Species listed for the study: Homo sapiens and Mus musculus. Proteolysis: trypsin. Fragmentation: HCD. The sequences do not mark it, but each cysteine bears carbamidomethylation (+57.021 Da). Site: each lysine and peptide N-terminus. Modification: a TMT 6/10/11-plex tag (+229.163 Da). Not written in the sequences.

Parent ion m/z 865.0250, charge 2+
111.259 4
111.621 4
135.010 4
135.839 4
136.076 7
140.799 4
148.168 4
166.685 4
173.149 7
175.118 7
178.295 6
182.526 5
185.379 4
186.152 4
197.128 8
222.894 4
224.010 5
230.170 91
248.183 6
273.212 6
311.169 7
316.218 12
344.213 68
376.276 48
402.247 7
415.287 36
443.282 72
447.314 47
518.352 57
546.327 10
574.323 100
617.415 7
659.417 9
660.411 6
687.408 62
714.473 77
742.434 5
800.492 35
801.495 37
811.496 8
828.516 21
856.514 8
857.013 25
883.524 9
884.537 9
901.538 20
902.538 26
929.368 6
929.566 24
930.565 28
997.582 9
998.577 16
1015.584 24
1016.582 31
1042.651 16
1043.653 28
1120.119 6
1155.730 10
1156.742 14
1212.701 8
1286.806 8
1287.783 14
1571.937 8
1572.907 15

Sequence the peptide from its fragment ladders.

Precursor m/z 865.0250, charge 2+, neutral mass 1728.035 Da.

y ions, from the C-terminus, starting at water plus a proton (19.018):
y1 376.276: +357.258 = K(+229.16)
y2 447.314: +71.038 = A
y3 518.352: +71.038 = A
y4 617.415: +99.063 = V
y5 714.473: +97.058 = P
y6 828.516: +114.043 = N
y7 929.566: +101.050 = T
y8 1042.651: +113.085 = L/I
y9 1155.730: +113.079 = L/I
Last y -> MH+ (whole peptide): 573.31 = unidentified residues

Start at 1.007 (a proton) and follow the b series from the N-terminus:
b1 344.213: +343.206 = N with the terminal +229.16
b2 443.282: +99.069 = V
b3 574.323: +131.041 = M
b4 687.408: +113.085 = L/I
b5 800.492: +113.084 = L/I
b6 901.538: +101.046 = T
b7 1015.584: +114.046 = N

So the match is NVMILTNPVAAK, and its mass works out to 1728.037 Da. The ladders do not distinguish L from I.

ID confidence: confident
Assigned peaks:
y1: 376.276
y2: 447.314
y3: 518.352
y4: 617.415
y5: 714.473
y6: 828.516
y7: 929.566
y8: 1042.651
y9: 1155.730
b1: 344.213
b2: 443.282
b3: 574.323
b4: 687.408
b5: 800.492
b6: 901.538
b7: 1015.584
y6-17: 811.496
b6-18: 883.524
b7-18: 997.582
a1: 316.218
a2: 415.287
a3: 546.327
a4: 659.417
precursor-17^2+: 856.514
int. PV: 197.128
cleaved tag: 230.170
y7 isotope: 930.565
y9 isotope: 1156.742